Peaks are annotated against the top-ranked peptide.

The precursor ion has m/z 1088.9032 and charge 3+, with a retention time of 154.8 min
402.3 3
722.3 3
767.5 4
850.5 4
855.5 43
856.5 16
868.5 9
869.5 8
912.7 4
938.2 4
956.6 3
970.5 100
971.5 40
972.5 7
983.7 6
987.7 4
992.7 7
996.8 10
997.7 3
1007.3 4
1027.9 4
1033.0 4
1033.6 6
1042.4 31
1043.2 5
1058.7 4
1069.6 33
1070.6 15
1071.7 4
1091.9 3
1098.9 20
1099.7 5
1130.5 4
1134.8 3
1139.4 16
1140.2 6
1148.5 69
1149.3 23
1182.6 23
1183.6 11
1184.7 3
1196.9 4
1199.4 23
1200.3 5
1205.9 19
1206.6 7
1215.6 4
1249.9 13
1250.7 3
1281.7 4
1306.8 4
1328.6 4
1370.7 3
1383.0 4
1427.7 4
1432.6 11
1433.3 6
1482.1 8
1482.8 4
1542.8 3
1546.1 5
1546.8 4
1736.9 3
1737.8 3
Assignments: 402.3 [y3 +VQR]; 855.5 [y7]; 970.5 [y8 +D]; 1069.6 [y9 +V]; 1182.6 [y10 +L]; 1281.7 [y11 +V]; 1058.7 [y18++]; 1199.4 [y21++ +PAL]; 1249.9 [y22++ +T]; 767.5 [b7]; 868.5 [b8 +T]; 1736.9 [b16]; 912.7 [b17++ +S]; 992.7 [b18++ +C[Carbamidomethyl]]; 1042.4 [b19++ +V]; 1098.9 [b20++ +L]; 1148.5 [b21++ +V]; 1205.9 [b22++ +D]; 1432.6 [b26++]; 850.5 [b8-H2O]; 1139.4 [b21-H2O++]; 856.5 [y7 M+1]; 971.5 [y8 M+1]; 1070.6 [y9 M+1]; 1183.6 [y10 M+1]; 1737.8 [b16 M+1]
Ranked matches: {"ALVLEQLTPALHSTN[Deamidated]FSC[Carbamidomethyl]VLVDPEQVVQR": "90%"}
Elemental formula: C144H234N38O46S; Monoisotopic mass: 3263.6860 Da; Share of listed intensity explained: 73%; Protein match: Interleukin-18-binding protein (IL18BP, O95998); Stretches of unproven order: A1-L7, P9-L11, H12-F16, P23-V26, V27-R29

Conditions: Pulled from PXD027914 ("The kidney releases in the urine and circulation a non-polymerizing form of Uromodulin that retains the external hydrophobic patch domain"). Species sampled: Homo sapiens. Sample conditions: method: Orbitrap Fusion Lumos, trypsin digest, CID. Proteins were subjected to digestion with trypsin. The fragments were produced by CID. Expect fragment mass errors of up to 0.5 m/z.